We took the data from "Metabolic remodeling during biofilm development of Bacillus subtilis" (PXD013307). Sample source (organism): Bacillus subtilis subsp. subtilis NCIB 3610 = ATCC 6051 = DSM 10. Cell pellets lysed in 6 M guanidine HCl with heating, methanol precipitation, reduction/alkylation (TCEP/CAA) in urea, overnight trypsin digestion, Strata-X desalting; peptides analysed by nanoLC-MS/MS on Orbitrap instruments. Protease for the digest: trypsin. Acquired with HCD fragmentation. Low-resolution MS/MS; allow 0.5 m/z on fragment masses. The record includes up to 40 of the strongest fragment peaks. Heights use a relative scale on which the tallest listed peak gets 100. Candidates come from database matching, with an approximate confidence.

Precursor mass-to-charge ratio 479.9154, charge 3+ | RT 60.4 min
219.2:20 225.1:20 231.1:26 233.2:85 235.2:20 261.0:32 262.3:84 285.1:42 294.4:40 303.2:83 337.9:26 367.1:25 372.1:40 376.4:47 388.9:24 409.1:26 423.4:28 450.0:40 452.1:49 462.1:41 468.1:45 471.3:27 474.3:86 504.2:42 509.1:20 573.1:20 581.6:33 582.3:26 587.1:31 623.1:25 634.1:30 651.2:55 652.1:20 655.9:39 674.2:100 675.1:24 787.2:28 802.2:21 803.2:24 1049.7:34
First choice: KFLDFLSHFHF
Certainty: 99%
Error: +0.2 ppm | Protein: HTH-type transcriptional regulator CitR (citR, P39127) | Position in protein: 281-291 | Species: Bacillus subtilis | Precursor neutral mass: 1436.724 Da | Residues whose order the peaks leave open: K1-F2, L3-D4, H10-F11
Identified fragments: y2-H2O = 285.1; y2 = 303.2; y5++ = 337.9; b3-NH3 = 372.1; y3 = 450.0; y7++ = 468.1; b4 = 504.2; y9++ = 581.6; y4 = 587.1; b5 = 651.2; b5 isotope = 652.1; y5 = 674.2; y5 isotope = 675.1; y6 = 787.2